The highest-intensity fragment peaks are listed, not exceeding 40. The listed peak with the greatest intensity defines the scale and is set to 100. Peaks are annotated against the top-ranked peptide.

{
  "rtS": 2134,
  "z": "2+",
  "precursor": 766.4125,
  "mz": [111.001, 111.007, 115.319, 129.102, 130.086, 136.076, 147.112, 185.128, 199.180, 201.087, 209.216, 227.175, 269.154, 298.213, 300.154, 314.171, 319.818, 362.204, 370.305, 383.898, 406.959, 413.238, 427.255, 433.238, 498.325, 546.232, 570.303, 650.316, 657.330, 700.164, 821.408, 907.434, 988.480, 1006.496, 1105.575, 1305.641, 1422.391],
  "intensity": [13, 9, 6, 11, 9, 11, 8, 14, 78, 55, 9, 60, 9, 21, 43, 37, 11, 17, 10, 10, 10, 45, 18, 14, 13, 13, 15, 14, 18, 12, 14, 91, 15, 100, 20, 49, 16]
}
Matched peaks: y1 at 147.112, y3 at 362.204, y4 at 433.238, y5 at 570.303, y6 at 657.330, y8 at 907.434, y9 at 1006.496, y10 at 1105.575, y12 at 1305.641, b2 at 227.175, b3 at 298.213, b4 at 427.255, y1-H2O at 129.102, y1-NH3 at 130.086, y9-H2O at 988.480, a2 at 199.180, LA internal at 185.128, AE internal at 201.087, AEV internal at 300.154, LAE internal at 314.171, LAEV internal at 413.238, Imm-Y at 136.076
Possible identities:
1) ILAEVVSYSHATNK | 0.99
Modified residues: none | Elemental formula: C68H110N18O22 | Calculated mass: 1530.8042 Da | Intensity explained: 82% | Cleavages seen: 10 of 13 | Observed mass: 1530.810 Da | Residues whose order the peaks leave open: S7-Y8, T12-N13

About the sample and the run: Derived from Homo sapiens. Frag. method: HCD.